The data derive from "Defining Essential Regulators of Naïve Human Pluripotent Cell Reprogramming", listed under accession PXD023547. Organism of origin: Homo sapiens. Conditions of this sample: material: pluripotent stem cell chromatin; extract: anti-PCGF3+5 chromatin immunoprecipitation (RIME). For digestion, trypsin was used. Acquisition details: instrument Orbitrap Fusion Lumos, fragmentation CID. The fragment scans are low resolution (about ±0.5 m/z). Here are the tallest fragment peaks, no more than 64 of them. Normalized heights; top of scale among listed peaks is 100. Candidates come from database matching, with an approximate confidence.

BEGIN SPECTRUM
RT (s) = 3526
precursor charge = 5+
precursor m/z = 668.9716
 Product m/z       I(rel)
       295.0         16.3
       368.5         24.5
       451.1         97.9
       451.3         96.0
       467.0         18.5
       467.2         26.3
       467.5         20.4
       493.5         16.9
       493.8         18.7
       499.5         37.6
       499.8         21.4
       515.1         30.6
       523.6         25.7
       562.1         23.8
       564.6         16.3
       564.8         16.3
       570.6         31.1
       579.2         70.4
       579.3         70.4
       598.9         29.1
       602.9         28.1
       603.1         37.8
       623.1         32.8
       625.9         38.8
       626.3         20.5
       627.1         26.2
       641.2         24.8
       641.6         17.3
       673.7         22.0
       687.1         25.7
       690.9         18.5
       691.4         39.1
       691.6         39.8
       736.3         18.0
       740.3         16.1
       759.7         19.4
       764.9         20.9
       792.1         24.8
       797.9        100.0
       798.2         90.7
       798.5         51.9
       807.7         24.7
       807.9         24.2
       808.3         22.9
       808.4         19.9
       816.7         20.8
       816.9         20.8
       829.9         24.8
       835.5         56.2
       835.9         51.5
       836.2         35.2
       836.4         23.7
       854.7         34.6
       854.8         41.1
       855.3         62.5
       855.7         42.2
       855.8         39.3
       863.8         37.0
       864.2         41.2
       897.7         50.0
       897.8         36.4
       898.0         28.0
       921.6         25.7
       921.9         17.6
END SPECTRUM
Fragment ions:
y1: 451.1
y2: 579.2
b5: 864.2
b10^2: 854.8
y5: 836.2
b3: 623.1
y13^2: 816.7
b4: 736.3
Best hit: [+304.2071]-NGFIQS[-18.0106]LK[+304.2071]DDPSQSANVLGEAQK[+304.2071] [20%] or [+304.2071]-NGFIQSLK[+304.2071]DDPS[-18.0106]QSANVLGEAQK[+304.2071] [5%] or [+304.2071]-NGFIQSLK[+304.2071]DDPSQS[-18.0106]ANVLGEAQK[+304.2071] [5%]
Localization is not certain.
Neutral mass: 3339.822 Da